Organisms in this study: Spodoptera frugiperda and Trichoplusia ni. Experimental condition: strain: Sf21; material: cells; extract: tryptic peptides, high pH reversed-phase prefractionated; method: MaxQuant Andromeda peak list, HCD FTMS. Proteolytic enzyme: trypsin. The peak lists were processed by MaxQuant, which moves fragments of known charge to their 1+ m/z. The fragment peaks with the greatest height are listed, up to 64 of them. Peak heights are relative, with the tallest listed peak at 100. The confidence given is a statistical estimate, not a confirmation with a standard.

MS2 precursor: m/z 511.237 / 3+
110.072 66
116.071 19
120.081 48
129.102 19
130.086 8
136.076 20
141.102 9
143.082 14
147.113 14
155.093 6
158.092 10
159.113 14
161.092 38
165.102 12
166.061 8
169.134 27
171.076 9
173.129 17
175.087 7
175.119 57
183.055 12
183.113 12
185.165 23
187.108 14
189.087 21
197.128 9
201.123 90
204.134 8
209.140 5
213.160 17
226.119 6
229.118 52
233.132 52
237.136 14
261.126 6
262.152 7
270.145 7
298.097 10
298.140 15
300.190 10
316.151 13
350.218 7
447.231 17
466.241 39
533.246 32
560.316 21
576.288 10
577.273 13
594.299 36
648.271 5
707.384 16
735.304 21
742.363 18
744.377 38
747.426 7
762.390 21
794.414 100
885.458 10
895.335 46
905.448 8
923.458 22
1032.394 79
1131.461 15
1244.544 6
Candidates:
1) TSVLVHC[Carbamidomethyl]SDGWDR (confidence 99%)
Modifications: carbamidomethylation on C7; Formula: C64H98N20O22S; Monoisotopic mass: 1530.6885 Da; Bond coverage: 9 of 12; Precursor neutral mass: 1530.689 Da; Order not fixed by the main ion series: T1-S2, G10-D12
Marked peaks: y8+ = 1032.394 | imm. H = 110.072 | y1+ = 175.119 | y7+ = 895.335 | a2+ = 161.092 | y4+ = 533.246 | b2+ = 189.087 | y6+ = 735.304 | y9+ = 1131.461 | internal SVL = 300.190 | y1-NH3+ = 158.092 | b2-H2O+ = 171.076 | b3-H2O+ = 270.145 | internal LVH = 350.218 | y10+ = 1244.544 | y5+ = 648.271